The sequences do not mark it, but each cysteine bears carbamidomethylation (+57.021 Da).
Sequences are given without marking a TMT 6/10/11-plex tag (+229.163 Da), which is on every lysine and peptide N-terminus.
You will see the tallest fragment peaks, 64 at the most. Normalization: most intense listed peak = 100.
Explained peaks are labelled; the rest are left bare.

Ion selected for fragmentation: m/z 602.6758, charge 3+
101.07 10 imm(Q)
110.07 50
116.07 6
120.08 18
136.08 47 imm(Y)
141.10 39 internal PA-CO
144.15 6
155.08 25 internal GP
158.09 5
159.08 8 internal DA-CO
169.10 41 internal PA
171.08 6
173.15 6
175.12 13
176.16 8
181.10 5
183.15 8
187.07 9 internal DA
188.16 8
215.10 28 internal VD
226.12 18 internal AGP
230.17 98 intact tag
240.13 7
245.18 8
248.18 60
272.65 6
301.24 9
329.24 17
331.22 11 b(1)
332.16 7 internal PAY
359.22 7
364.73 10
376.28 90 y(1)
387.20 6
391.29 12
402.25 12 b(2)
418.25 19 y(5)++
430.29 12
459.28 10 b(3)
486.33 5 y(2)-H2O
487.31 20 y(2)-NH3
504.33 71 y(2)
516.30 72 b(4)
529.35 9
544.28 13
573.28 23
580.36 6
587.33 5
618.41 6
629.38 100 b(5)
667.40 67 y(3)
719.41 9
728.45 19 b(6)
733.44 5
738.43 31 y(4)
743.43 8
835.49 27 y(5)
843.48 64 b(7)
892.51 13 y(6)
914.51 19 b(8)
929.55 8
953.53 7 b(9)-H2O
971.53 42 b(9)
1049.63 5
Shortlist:
1. TAGGIVDAGPAYQK (confidence 0.99)
Mods: only the fixed ones
Elemental formula: C75[13C]8H134N18[15N]2O24
Mass error: -1.8 ppm
Share of listed intensity explained: 73%
Bond coverage: 13 of 13
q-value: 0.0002
Protein: ATP synthase peripheral stalk subunit F6, mitochondrial (ATP5PF, A0A669ELQ1)
Species: Oreochromis niloticus
Precursor neutral mass: 1805.006 Da
Order not shown by the fragments: none

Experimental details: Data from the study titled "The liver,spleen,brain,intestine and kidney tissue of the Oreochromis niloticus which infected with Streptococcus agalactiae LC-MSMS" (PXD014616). This sample is of Oreochromis niloticus niloticus origin. Conditions of this sample: fraction: 10. The peptides result from digestion with trypsin. Fragmentation: HCD; instrument: Q Exactive.